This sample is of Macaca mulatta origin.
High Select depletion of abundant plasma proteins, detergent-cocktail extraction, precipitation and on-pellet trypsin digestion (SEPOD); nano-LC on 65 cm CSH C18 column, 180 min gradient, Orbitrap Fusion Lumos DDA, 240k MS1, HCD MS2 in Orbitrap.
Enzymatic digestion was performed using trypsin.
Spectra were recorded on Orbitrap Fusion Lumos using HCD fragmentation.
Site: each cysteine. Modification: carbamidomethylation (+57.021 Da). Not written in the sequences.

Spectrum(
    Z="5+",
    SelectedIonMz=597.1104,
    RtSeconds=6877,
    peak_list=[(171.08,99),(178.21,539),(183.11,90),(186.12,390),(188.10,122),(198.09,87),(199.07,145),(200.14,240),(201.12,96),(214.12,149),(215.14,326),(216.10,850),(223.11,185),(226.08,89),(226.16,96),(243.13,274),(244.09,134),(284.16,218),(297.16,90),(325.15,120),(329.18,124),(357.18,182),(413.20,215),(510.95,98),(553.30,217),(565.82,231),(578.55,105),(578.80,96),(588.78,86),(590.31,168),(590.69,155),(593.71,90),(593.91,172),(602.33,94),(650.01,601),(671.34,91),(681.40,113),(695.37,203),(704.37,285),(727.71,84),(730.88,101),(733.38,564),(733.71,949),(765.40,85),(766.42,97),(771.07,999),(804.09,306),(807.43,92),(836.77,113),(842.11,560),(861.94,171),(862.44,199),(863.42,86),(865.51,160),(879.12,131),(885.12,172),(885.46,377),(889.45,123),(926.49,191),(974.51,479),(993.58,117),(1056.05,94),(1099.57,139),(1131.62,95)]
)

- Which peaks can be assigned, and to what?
  553.30 y5, 681.40 y6, 865.51 y8, 993.58 y9, 565.82 y10^2, 695.37 y12^2, 730.88 y13^2, 861.94 y15^2, 974.51 y17^2, 650.01 y17^3, 1056.05 y18^2, 704.37 y18^3, 1099.57 y19^2, 733.38 y19^3, 771.07 y20^3, 804.09 y21^3, 842.11 y22^3, 885.12 y23^3, 216.10 b2, 329.18 b3, 671.34 b6, 198.09 b2-H2O, 199.07 b2-NH3, 188.10 a2, 593.71 p-NH3^5, 183.11 internal-LS-H2O, 186.12 internal-KG, 201.12 internal-LS, 214.12 internal-NV, 215.14 internal-LE-CO, 226.08 internal-EN-H2O, 226.16 internal-PK, 243.13 internal-LE, 244.09 internal-EN, 357.18 internal-NLE, 593.91 p-NH3^5 M+1, 733.71 y19^3 M+1, 862.44 y15^2 M+1, 885.46 y23^3 M+1

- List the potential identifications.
  TNLENVLSYPKDFACVHQALKGFTTK (prob. 0.99)

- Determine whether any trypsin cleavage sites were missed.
  Missed after K11 and K21; count 2.

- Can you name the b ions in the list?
  b2, b3 and b6.

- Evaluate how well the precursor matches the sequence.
  Referenced to the computed m/z of 597.1096, the error is +1.3 ppm.

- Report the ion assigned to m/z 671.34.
  m/z 671.34 is identified as b6, representing the first 6 residues (TNLENV), charge 1+.